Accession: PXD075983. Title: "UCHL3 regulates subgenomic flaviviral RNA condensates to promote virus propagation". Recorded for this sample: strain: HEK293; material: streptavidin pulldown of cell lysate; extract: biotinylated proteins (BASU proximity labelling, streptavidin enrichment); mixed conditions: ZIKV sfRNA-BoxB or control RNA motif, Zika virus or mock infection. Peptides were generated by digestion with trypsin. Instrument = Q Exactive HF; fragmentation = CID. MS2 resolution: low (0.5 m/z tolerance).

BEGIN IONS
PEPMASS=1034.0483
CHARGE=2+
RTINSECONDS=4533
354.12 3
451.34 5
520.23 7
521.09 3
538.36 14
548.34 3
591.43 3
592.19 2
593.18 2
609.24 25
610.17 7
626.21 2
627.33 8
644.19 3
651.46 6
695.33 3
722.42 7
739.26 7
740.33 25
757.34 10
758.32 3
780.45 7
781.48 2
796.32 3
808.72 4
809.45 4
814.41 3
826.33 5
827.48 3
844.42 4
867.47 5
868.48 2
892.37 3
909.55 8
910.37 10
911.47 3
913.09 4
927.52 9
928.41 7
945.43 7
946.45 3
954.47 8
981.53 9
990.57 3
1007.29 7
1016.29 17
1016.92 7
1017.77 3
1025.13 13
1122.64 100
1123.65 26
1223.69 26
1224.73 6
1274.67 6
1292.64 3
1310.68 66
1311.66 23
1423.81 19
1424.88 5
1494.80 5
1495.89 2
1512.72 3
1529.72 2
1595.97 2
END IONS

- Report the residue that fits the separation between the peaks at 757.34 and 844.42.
  Measured gap 87.08 versus residue mass 87.03: a match to serine (S).

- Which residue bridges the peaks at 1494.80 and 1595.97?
  Taking the difference yields 101.17, in agreement with threonine (T), residue mass 101.05.

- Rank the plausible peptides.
  QNQTTAISTPASSEISK[+304.2071]
Posterior probability: 99%
Next best: none found

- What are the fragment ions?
  354.12 (b3-NH3) | 451.34 (y1) | 520.23 (y2-H2O) | 521.09 (y2-H2O isotope) | 538.36 (y2) | 626.21 (b6-H2O) | 627.33 (b6-NH3) | 644.19 (b6) | 651.46 (y3) | 739.26 (b7-H2O) | 740.33 (b7-NH3) | 757.34 (b7) | 758.32 (b7 isotope) | 780.45 (y4) | 781.48 (y4 isotope) | 826.33 (b8-H2O) | 844.42 (b8) | 867.47 (y5) | 868.48 (y5 isotope) | 913.09 (y15 2+) | 927.52 (b9-H2O) | 945.43 (b9) | 946.45 (b9 isotope) | 954.47 (y6) | 1025.13 (parent-H2O 2+) | 1122.64 (y8) | 1123.65 (y8 isotope) | 1223.69 (y9) | 1224.73 (y9 isotope) | 1292.64 (y10-H2O) | 1310.68 (y10) | 1311.66 (y10 isotope) | 1423.81 (y11) | 1424.88 (y11 isotope) | 1494.80 (y12) | 1495.89 (y12 isotope) | 1512.72 (b15-NH3) | 1529.72 (b15) | 1595.97 (y13)

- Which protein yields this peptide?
  E3 SUMO-protein ligase RanBP2 (RANBP2, P49792), residues 1753 to 1769.

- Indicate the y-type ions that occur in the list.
  y1, y2, y3, y4, y5, y6, y8, y9, y10, y11, y12, y13 and y15.

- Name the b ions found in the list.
  b6, b7, b8, b9 and b15.